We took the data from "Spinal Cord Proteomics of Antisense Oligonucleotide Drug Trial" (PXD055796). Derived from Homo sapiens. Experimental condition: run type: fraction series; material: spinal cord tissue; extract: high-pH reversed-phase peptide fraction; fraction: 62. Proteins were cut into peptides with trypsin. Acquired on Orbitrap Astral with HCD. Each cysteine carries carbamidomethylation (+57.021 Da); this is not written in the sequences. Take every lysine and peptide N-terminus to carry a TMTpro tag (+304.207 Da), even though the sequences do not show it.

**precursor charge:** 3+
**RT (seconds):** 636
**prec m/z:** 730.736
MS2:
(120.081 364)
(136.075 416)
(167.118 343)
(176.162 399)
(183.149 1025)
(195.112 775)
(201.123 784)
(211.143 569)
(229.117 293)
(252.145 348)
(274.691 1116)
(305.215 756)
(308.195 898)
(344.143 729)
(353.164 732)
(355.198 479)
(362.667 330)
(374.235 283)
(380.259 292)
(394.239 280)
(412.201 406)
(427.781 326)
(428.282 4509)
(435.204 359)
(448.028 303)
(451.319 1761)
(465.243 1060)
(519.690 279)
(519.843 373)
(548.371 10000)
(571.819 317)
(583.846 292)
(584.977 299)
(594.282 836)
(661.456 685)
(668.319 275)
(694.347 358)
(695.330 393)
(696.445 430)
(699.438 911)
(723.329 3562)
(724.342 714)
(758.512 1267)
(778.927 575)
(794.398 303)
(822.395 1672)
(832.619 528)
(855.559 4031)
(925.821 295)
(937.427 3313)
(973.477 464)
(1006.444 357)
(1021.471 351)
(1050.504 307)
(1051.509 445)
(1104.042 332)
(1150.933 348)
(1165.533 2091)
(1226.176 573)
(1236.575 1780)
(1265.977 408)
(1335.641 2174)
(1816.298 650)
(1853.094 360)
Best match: CEEVDIDAVPPLPK, 99%
Calculated monoisotopic mass: 2189.1899 Da; Intensity explained: 76%; Bond coverage: 13 of 13; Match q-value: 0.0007; Species: Homo sapiens; Neutral mass: 2189.186 Da; Order not fixed by the main ion series: none
Assignments: 167.118 -> internal PP-CO, 183.149 -> internal PL-CO, 195.112 -> internal PP, 201.123 -> internal EV-CO, 211.143 -> internal PL, 229.117 -> internal EV, 274.691 -> y2++, 305.215 -> whole tag, 308.195 -> internal PPL, 344.143 -> internal EVD, 428.282 -> y5++, 451.319 -> y1+, 465.243 -> b1+, 548.371 -> y2+, 594.282 -> b2+, 661.456 -> y3+, 695.330 -> a3+, 723.329 -> b3+, 758.512 -> y4+, 794.398 -> a4+, 822.395 -> b4+, 855.559 -> y5+, 937.427 -> b5+, 1050.504 -> b6+, 1165.533 -> b7+, 1236.575 -> b8+, 1335.641 -> b9+